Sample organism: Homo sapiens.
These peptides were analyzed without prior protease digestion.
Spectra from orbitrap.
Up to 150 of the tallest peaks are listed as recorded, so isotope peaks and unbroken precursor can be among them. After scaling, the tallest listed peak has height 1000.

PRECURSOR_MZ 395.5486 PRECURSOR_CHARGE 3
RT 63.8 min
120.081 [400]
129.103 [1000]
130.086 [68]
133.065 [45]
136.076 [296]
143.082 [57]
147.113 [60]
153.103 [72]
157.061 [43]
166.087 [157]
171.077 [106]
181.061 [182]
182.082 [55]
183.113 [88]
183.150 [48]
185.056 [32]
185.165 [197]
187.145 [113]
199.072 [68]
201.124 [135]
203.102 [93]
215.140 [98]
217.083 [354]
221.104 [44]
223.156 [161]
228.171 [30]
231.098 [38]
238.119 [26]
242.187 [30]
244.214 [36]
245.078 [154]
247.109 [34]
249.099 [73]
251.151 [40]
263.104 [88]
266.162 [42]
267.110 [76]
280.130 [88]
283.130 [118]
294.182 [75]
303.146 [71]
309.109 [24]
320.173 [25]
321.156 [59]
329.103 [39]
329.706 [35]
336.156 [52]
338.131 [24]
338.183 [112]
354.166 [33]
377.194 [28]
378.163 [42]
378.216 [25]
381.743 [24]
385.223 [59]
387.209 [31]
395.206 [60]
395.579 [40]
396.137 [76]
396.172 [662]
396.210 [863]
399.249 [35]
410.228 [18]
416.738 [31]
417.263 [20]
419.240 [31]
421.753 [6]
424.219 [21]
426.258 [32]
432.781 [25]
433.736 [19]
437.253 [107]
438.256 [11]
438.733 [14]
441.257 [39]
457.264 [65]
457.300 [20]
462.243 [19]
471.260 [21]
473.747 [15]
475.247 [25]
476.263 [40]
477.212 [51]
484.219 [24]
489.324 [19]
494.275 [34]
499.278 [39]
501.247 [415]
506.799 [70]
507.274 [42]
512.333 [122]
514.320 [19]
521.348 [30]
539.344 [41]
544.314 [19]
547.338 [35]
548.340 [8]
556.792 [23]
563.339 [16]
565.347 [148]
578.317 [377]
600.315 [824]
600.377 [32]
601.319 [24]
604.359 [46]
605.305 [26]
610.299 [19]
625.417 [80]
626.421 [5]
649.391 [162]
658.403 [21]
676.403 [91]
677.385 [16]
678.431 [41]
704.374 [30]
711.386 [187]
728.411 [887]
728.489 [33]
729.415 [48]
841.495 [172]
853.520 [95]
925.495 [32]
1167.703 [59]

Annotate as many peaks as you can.
y1 182.082 | y2 338.183 | y3 501.247 | y4 600.315 | y5 728.411 | y6 841.495 | b2 245.078 | y2-H2O 320.173 | y2-NH3 321.156 | y3-NH3 484.219 | y5-NH3 711.386 | a2 217.083 | int. VYR 419.240 | int. KVYR 547.338 | imm. Y 136.076 | int. KVYR+i 548.340 | y4+i 601.319 | y5+i 729.415

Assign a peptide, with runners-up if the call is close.
DEVIKVYRY
Estimated confidence: near certain, 99%

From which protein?
Aldehyde dehydrogenase X, mitochondrial (ALDH1B1, P30837), residues 140 to 148.

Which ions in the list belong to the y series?
y1, y2, y3, y4, y5 and y6.